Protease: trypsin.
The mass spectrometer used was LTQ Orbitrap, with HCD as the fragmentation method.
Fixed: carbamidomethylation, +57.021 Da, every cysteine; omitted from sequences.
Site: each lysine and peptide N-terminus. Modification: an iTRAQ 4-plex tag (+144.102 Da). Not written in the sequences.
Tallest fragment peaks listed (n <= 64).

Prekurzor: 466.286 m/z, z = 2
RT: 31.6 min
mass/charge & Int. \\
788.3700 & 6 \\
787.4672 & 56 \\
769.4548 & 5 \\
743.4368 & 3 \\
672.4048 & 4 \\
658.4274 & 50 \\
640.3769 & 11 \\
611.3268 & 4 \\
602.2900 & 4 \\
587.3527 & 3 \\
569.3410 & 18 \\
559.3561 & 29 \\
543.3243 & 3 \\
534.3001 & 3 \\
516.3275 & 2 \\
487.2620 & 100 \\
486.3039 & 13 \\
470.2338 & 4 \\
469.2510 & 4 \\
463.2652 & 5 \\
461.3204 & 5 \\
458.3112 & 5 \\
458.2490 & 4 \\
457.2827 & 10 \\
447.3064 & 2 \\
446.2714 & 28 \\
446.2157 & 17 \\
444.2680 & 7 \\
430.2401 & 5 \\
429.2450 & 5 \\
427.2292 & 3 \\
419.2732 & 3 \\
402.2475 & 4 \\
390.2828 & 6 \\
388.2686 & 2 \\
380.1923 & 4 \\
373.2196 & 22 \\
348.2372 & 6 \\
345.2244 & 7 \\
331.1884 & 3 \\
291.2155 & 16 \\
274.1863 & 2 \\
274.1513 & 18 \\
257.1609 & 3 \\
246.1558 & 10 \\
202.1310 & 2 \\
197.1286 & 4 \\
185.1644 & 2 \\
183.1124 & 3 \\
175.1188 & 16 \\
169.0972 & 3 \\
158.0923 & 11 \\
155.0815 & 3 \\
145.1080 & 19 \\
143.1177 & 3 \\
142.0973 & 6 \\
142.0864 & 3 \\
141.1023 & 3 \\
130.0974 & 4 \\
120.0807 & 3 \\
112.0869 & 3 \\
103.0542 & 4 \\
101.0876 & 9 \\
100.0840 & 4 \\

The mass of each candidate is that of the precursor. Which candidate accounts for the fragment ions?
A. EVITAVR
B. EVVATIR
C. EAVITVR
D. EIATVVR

Result: A, EVITAVR. Number of matched b and y ions: 10 for A, 6 for B, 4 for C and 4 for D.

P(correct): 0.99
Fragment ions: 175.12 is y1 +R; 274.19 is y2 +V; 345.22 is y3 +A; 446.27 is y4 +T; 559.36 is y5 +I; 658.43 is y6 +V; 274.15 is b1 +E; 373.22 is b2 +V; 486.30 is b3 +I; 587.35 is b4 +T; 158.09 is y1-NH3; 257.16 is y2-NH3; 429.25 is y4-NH3; 569.34 is b4-H2O; 640.38 is b5-H2O; 246.16 is a1; 458.31 is a3; 457.28 is precursor-H2O^2; 112.09 is Imm-R-NH3; 145.11 is intact tag